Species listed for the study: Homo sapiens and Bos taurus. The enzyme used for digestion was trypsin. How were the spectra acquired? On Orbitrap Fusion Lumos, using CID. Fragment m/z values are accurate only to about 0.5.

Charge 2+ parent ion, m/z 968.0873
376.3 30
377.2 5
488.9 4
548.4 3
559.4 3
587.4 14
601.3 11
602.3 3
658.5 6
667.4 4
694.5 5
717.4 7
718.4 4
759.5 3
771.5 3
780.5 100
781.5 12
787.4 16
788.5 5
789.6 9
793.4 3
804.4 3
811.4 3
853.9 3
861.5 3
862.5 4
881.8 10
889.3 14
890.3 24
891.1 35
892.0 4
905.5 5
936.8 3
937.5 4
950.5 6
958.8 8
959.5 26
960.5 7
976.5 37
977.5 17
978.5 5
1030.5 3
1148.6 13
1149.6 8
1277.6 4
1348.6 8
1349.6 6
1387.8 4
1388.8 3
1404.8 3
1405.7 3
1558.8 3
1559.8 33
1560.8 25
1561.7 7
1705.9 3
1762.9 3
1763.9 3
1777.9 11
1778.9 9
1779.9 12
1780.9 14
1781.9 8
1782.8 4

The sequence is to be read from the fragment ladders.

The precursor ion at m/z 968.0873 carries charge 2+, so its neutral mass is 1934.160 Da.

y series, read from the C-terminus, starting from water plus a proton (19.018):
y1 376.3: +357.3 = K(+229.16)
y3 548.4: +172.1 = a gap that fits A + T, or D + G (order open)
y4 905.5: +357.1 = K(+229.16)
y5 976.5: +71.0 = A
y7 1148.6: +172.1 = a gap that fits A + T, or D + G (order open)
y8 1277.6: +129.0 = E
y9 1348.6: +71.0 = A
The gap from the last y ion to the whole peptide (MH+) is 586.6, which corresponds to K(+229.16) with the terminal +229.16

Beginning at a proton (1.007), read the b ions from the N-terminus:
b1 587.4: +586.4 = K(+229.16) with the terminal +229.16
b2 658.5: +71.1 = A
b3 787.4: +128.9 = E
b ion 1030.5: +243.1 = a gap that fits D + Q, or E + N, or G + W, or R + S (order open)
b ion 1387.8: +357.3 = K(+229.16)
b ion 1559.8: +172.0 = a gap that fits A + T, or D + G (order open)
Delta (MH+ - H2O - last b): 357.4 = K(+229.16)

From these steps alone: [TMT6plex]-K[TMT6plex]AE<gap 172.1>AK[TMT6plex]<gap 172.0>K[TMT6plex].

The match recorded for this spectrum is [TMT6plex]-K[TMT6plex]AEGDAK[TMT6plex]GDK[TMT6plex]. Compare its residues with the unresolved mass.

172.1 = GD (calculated 172.048)
172.0 = GD (calculated 172.048)
The peptide's calculated mass is 1934.161 Da.

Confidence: 99%
Marked peaks:
376.3,y1+
548.4,y3+
905.5,y4+
976.5,y5+
488.9,y5++
1148.6,y7+
1277.6,y8+
1348.6,y9+
587.4,b1+
658.5,b2+
787.4,b3+
1030.5,b6+
1387.8,b7+
1559.8,b9+
780.5,b9++
559.4,a1+
759.5,a3+
377.2,y1+ isotope
788.5,b3+ isotope
977.5,y5+ isotope
1149.6,y7+ isotope
1349.6,y9+ isotope
1388.8,b7+ isotope
1560.8,b9+ isotope